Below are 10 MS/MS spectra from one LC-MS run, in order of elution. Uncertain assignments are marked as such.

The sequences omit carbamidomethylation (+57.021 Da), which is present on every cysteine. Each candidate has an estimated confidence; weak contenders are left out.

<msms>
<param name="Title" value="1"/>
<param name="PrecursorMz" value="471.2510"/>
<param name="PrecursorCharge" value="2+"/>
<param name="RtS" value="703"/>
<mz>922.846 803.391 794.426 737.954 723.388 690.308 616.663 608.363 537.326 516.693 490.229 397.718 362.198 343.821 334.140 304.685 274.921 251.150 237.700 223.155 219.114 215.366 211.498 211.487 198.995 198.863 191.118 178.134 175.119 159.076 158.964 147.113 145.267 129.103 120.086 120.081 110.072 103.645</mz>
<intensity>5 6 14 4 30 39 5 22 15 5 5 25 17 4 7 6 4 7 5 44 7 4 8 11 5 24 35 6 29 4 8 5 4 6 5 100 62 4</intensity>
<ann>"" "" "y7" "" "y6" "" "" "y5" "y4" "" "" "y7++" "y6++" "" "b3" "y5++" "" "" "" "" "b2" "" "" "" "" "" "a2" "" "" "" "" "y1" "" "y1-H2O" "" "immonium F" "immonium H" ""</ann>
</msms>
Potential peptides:
* FADAHRPK: very high
PTMs: none | Backbone bonds with an ion: 5 of 7 | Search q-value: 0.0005

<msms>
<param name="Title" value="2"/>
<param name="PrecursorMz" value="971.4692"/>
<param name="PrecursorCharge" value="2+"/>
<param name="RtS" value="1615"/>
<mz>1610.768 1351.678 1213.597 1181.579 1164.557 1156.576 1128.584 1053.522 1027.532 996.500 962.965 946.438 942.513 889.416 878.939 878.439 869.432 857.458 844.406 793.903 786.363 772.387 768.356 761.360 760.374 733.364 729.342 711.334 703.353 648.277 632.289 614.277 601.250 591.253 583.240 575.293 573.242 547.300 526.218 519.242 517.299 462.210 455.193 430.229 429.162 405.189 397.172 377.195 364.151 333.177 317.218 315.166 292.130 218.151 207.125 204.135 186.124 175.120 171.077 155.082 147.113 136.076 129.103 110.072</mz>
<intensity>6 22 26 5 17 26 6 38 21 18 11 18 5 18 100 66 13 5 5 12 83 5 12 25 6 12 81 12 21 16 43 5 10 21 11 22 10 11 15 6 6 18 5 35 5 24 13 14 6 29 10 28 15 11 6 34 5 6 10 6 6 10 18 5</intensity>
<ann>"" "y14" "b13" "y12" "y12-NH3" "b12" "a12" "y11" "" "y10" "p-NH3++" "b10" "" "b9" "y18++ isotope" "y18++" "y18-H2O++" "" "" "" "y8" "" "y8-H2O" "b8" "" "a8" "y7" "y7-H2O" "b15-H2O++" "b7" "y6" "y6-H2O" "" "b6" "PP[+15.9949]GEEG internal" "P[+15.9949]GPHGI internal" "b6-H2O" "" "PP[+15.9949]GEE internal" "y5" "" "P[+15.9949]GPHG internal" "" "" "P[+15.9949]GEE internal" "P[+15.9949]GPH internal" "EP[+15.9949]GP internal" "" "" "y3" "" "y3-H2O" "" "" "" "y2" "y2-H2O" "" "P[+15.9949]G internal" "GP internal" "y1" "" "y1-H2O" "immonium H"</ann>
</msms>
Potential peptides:
* GEP[+15.9949]GPHGIQGPIGPP[+15.9949]GEEGK: moderate

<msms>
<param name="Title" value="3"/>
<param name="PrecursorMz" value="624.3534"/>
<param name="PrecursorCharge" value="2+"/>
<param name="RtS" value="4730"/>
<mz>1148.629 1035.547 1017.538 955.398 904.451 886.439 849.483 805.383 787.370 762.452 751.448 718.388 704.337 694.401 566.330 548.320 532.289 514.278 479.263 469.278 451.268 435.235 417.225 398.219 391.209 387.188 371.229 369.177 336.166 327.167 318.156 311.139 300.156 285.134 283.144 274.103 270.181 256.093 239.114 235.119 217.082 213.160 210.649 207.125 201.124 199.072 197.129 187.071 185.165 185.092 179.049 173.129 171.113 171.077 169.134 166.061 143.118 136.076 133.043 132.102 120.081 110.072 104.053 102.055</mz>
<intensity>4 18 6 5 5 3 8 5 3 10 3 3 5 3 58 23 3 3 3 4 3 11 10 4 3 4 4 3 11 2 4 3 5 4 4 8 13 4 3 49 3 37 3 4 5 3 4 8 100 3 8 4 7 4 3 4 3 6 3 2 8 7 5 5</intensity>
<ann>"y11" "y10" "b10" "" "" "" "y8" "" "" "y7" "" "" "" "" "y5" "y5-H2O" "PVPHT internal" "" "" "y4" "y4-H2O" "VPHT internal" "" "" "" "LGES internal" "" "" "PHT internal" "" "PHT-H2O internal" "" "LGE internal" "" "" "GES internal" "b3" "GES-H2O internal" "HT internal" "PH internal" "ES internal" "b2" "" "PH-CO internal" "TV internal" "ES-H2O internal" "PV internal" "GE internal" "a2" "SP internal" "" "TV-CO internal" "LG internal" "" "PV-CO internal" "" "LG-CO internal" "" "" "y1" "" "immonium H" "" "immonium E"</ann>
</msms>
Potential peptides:
* VLGESPVPHTVL: very high
PTMs: none | Backbone bonds with an ion: 9 of 11 | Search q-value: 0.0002

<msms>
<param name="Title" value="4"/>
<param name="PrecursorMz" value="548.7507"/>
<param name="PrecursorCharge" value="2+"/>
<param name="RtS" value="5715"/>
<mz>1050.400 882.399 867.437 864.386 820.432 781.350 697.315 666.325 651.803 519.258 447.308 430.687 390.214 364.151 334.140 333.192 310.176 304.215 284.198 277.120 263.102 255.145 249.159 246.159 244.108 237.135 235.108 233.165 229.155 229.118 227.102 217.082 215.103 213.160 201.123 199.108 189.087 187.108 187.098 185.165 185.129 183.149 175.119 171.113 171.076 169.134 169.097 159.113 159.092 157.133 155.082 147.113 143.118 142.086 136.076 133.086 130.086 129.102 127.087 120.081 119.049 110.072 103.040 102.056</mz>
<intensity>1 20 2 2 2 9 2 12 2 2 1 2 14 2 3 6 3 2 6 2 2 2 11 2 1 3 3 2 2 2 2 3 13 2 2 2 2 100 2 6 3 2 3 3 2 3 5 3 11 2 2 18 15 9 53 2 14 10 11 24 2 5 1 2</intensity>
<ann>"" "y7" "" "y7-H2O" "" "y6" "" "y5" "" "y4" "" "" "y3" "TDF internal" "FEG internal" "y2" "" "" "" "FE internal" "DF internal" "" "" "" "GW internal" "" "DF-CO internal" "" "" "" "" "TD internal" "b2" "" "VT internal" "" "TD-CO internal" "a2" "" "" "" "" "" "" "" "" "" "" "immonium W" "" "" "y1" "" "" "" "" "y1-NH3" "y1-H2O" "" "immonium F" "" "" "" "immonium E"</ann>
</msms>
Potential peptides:
* DVTDFEGWK: very high
PTMs: none | Backbone bonds with an ion: 7 of 8 | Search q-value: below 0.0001

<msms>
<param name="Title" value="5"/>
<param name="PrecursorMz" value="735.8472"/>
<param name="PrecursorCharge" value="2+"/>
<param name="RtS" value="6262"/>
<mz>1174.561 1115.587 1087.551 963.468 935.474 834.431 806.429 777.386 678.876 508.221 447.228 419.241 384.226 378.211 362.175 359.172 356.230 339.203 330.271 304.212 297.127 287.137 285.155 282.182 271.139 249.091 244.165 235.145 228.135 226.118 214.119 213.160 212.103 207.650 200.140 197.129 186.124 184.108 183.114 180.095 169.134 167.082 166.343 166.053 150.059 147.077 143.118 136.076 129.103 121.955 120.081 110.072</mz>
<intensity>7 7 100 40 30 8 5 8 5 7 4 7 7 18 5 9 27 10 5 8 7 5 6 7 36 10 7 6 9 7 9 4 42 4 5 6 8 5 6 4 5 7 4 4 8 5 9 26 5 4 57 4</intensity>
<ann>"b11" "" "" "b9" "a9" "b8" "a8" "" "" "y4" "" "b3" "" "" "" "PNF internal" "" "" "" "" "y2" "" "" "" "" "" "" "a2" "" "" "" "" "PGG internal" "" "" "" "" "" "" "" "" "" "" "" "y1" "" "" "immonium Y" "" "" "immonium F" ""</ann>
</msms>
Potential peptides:
* YVRPGGGFEPNFM: moderate

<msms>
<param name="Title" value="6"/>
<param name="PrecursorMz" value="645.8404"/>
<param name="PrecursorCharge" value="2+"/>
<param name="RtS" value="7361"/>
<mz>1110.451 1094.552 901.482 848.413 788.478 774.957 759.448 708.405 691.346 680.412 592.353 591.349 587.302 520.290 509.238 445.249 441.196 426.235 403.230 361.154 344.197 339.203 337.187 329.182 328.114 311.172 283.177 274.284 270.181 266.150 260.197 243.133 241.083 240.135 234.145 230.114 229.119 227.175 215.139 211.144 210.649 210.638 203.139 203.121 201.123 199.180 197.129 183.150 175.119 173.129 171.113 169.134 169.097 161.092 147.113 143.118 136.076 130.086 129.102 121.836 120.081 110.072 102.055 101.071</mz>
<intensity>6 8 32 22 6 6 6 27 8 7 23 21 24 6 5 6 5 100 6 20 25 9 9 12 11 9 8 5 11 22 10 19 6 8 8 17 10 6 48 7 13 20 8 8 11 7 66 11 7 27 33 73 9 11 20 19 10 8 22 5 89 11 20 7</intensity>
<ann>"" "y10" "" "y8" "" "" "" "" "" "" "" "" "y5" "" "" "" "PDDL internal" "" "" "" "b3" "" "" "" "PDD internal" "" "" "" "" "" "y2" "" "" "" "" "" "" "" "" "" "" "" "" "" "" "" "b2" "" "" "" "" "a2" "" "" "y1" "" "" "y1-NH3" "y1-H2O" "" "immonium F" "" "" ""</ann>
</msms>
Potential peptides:
* PVFVGGFPDDLK: very high
PTMs: none | Backbone bonds with an ion: 6 of 11 | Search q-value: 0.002

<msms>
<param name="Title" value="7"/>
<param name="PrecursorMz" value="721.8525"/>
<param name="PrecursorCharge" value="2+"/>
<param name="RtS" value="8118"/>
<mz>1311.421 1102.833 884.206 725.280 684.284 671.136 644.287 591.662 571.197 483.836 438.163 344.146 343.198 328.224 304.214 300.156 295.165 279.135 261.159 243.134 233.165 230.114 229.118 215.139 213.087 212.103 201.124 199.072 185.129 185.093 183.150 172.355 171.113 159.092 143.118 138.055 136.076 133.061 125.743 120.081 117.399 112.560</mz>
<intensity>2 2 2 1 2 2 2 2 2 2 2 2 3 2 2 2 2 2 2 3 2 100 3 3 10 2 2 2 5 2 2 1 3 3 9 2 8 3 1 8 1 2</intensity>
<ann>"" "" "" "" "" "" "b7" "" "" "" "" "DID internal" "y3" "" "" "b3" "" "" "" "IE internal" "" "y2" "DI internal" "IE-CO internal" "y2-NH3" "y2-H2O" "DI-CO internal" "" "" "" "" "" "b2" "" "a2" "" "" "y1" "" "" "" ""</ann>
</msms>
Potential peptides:
* GIEAGSEDIDILPN: moderate

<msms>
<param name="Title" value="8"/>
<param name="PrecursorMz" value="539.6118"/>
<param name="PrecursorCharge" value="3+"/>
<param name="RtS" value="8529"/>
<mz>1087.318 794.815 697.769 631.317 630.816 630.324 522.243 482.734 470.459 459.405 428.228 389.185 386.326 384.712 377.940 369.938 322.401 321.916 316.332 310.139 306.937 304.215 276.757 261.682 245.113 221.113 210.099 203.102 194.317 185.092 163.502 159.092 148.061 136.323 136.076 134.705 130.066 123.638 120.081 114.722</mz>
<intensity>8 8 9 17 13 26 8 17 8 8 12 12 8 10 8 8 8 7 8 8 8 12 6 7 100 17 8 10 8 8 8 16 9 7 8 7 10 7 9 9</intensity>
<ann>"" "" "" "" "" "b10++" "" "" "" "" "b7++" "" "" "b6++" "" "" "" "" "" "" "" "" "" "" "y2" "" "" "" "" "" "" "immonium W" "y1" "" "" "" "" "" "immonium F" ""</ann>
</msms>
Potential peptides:
* RFLVHDSFWALPE: moderate

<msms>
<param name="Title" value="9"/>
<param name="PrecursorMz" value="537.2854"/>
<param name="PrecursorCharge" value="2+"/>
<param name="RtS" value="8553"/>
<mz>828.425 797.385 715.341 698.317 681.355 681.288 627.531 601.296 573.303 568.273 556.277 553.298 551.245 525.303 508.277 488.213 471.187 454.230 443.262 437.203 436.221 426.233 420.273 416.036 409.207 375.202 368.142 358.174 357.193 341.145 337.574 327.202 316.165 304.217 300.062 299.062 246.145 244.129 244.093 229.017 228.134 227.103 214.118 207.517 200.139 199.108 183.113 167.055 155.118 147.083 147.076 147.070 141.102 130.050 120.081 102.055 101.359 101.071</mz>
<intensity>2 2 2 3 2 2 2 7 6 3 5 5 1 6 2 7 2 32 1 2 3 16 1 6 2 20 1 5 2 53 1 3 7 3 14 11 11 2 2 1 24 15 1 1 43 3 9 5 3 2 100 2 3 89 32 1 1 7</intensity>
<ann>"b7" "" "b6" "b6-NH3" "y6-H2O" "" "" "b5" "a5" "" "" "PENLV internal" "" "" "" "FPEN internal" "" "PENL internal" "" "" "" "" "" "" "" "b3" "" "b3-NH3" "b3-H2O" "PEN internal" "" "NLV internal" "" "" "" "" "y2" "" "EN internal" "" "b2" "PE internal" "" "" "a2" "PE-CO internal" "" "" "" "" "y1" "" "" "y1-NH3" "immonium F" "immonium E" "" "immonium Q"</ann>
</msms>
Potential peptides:
* NLFPENLVQ: very high
PTMs: none | Backbone bonds with an ion: 6 of 8 | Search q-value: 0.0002

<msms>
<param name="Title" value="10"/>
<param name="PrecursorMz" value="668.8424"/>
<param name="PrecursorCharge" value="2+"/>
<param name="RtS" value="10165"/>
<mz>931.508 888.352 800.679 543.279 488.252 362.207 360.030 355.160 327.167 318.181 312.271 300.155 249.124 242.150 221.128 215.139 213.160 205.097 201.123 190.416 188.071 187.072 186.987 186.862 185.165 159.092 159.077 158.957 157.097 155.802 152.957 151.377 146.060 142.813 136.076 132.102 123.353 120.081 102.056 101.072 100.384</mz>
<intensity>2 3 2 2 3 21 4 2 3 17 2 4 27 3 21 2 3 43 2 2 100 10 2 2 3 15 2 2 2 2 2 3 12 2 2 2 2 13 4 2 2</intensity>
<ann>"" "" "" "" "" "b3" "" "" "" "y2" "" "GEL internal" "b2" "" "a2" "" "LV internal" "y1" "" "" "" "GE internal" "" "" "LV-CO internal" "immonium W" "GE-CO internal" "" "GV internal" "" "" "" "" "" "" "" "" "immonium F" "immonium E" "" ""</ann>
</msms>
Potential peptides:
* TFLVESGVGELW: low

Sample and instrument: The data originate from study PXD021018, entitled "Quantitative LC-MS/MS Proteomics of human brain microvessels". Species of origin: Homo sapiens. Label-free quantitative proteomics of microvessels isolated from human brain samples to measure drug-metabolizing enzymes, transporters and other proteins for use in physiologically based pharmacokinetic models. The samples are individual donor brains. The sample: material: brain microvessels; extract: tryptic peptides (FASP). The peptides come from proteins digested with trypsin. Acquisition: HCD on Q Exactive HF.